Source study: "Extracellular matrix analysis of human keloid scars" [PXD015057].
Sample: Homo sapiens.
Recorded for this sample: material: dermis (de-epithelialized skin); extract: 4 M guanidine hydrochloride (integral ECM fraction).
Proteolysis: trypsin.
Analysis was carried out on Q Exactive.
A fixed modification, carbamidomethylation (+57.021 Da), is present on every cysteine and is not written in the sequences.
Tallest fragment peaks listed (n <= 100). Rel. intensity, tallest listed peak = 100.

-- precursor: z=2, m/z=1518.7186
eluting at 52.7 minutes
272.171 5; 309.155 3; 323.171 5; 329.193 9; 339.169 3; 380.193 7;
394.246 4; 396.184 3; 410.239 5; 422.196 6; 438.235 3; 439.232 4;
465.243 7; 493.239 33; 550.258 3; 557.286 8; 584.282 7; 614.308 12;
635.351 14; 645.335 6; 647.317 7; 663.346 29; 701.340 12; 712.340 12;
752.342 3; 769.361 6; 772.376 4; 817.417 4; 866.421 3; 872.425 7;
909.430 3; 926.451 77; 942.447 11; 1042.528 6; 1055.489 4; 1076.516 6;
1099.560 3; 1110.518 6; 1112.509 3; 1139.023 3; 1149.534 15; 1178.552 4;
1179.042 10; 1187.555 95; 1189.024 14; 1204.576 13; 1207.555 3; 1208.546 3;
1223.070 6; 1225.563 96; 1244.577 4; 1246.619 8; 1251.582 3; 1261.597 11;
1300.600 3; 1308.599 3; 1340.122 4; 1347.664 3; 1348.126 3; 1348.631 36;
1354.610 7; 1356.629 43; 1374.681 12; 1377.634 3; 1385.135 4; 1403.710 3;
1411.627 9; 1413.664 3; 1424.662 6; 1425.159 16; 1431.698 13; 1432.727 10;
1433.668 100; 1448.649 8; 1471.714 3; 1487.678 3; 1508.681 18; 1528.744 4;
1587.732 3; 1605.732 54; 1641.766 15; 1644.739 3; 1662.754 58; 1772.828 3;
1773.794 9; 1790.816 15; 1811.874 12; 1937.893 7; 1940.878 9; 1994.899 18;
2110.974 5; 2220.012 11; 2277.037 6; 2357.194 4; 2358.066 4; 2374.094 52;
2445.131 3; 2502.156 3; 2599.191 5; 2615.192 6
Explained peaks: 272.171 = y2, 309.155 = internal-GPPG, 323.171 = b4-18, 329.193 = y3, 380.193 = internal-PGPQ, 410.239 = a5, 438.235 = b5, 493.239 = internal-P[Oxidation]GPPGA, 557.286 = y5, 584.282 = internal-PGPQGF, 614.308 = y6, 635.351 = a8, 645.335 = b8-18, 663.346 = b8, 701.340 = y7, 772.376 = y8, 817.417 = b10, 909.430 = y10-17, 926.451 = y10, 1042.528 = b12, 1055.489 = y11, 1099.560 = b13, 1110.518 = y23^2, 1112.509 = y12, 1139.023 = y24^2, 1178.552 = y25-18^2, 1179.042 = y25-17^2, 1187.555 = y25^2, 1207.555 = y13-18, 1208.546 = y13-17, 1223.070 = y26^2, 1225.563 = y13, 1246.619 = b14, 1251.582 = y27^2, 1340.122 = y29-17^2, 1348.631 = y29^2, 1354.610 = y14, 1374.681 = b15, 1403.710 = a16, 1411.627 = y15, 1424.662 = y31-18^2, 1425.159 = y31-17^2, 1431.698 = b16, 1433.668 = y31^2, 1508.681 = y16, 1528.744 = b17, 1587.732 = y17-18, 1605.732 = y17, 1644.739 = y18-18, 1662.754 = y18, 1773.794 = y19-17, 1790.816 = y19, 1811.874 = b20, 1937.893 = y20, 1994.899 = y21, 2110.974 = b23, 2220.012 = y23, 2277.037 = y24, 2374.094 = y25, 2445.131 = y26, 2502.156 = y27, 2599.191 = y28
Rank 1: GLP[Oxidation]GPPGAPGPQGFQGPPGEP[Oxidation]GEPGASGPMGPR 0.65
Measured neutral mass: 3035.423 Da